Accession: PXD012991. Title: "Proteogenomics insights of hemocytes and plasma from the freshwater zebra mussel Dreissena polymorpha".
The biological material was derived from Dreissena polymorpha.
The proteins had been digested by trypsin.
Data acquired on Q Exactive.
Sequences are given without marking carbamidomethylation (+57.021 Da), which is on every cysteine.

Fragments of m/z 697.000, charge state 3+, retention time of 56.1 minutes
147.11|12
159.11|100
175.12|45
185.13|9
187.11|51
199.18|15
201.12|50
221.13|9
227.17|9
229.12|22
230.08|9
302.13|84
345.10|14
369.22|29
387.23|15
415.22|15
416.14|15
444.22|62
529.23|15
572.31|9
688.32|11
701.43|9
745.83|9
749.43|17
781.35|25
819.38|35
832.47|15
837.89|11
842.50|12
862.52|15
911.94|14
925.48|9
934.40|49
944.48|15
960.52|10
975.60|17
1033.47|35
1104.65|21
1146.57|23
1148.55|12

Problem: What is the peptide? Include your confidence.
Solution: SVDIIADNDLVDSCKPGDR, probability 99%

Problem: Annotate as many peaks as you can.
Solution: 175.12 = y1; 444.22 = y4; 572.31 = y5; 819.38 = y7; 934.40 = y8; 1033.47 = y9; 688.32 = y12^2; 745.83 = y13^2; 781.35 = y14^2; 837.89 = y15^2; 187.11 = b2; 302.13 = b3; 415.22 = b4; 159.11 = a2; 185.13 = int. IA; 199.18 = int. II-CO; 201.12 = int. DI-CO; 227.17 = int. II; 229.12 = int. DI; 230.08 = int. DN; 345.10 = int. DND; 416.14 = int. ADND

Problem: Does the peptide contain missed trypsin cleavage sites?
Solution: None were missed.